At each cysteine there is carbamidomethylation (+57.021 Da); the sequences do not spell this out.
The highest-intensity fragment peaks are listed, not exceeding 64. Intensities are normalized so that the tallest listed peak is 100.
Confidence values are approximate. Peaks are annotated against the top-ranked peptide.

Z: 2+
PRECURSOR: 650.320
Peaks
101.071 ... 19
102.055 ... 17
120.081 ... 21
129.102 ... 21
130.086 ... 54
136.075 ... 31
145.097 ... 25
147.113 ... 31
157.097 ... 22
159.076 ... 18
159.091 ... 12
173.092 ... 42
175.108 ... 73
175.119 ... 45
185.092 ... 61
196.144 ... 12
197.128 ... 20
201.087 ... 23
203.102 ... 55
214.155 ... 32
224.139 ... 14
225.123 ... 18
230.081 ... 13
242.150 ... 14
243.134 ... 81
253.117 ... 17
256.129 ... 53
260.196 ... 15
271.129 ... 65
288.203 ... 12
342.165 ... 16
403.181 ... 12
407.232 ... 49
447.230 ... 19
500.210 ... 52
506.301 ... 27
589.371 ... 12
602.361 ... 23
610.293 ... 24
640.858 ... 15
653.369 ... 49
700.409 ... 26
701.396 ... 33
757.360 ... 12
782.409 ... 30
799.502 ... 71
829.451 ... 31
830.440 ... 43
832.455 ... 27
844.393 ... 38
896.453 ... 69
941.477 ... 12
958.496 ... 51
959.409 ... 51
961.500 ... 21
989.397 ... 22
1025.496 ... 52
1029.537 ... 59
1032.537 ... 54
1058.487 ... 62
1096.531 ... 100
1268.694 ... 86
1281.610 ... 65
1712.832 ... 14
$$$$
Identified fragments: 175.12 -> y1 | 447.23 -> y4 | 610.29 -> y5 | 757.36 -> y6 | 844.39 -> y7 | 1058.49 -> y9 | 242.15 -> b2 | 224.14 -> b2-H2O | 225.12 -> b2-NH3 | 101.07 -> a1 | 214.16 -> a2 | 120.08 -> imm F | 136.08 -> imm Y
Peptide call: QLVDSFYGTNR, probability 0.99
Matched intensity: 15%
Cleavages seen: 6 of 10
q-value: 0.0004
Precursor neutral mass: 1298.625 Da
Stretches of unproven order: Q1-L2, V3-D4, G8-N10
Probably mixed in: TTAENEFVM(+15.99)LK/2 at m/z 649.82, with 147.11 -> y1 | 203.10 -> b2 | 260.20 -> y2 | 403.18 -> b4 | 407.23 -> y3 | 506.30 -> y4 | 653.37 -> y5 | 782.41 -> y6 | 896.45 -> y7 | 1025.50 -> y8 | 1096.53 -> y9

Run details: The sample under study is from Nicotiana benthamiana. Sample conditions: material: leaf nuclear fractions and isolated Cajal bodies; extract: fluorescence-activated sorted nuclei and particles, crosslink reversed; method: label-free, Orbitrap Exploris 480, top20 HCD; pooled peak list. Proteins were proteolysed with trypsin. Multiply charged fragments may be listed at their singly charged m/z, since the data were charge-deconvoluted.